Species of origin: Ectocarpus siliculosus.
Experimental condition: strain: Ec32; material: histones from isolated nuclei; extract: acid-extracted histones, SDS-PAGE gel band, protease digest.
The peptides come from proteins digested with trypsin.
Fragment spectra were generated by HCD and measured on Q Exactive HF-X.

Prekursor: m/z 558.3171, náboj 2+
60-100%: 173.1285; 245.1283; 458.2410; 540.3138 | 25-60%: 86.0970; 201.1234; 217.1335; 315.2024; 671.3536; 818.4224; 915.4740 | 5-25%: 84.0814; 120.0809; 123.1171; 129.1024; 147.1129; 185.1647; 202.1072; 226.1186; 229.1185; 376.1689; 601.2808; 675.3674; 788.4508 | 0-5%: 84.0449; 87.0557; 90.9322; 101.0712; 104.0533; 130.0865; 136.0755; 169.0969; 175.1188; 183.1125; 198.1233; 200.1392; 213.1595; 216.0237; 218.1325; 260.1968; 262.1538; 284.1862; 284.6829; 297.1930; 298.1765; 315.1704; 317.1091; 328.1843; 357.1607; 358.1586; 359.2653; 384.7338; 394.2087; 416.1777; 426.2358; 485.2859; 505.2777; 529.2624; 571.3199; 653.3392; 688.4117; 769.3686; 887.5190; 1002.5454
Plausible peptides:
* LDVISNDVLK | high, 90%
Modified residues: none
Monoisotopic mass: 1114.6234 Da
Explained intensity: 16%
Protein match: fructose-bisphosphatase (FBP, D8LLS2)
Protein positions: 129-138
Measured neutral mass: 1114.620 Da
Explained peaks: 84.08 [Imm-K-NH3], 86.10 [Imm-L/I], 87.06 [Imm-N], 129.10 [y1-H2O], 130.09 [y1-NH3], 147.11 [y1], 201.12 [a2], 229.12 [b2], 260.20 [y2], 328.18 [b3], 359.27 [y3], 675.37 [y6], 788.45 [y7], 887.52 [y8], 1002.55 [y9]
Further peaks fit a co-eluting peptide: SLPFMPQPAK, 2+, precursor 558.30. Ions: 298.18 [b3], 315.20 [y3], 540.31 [y5], 671.35 [y6], 818.42 [y7], 915.47 [y8]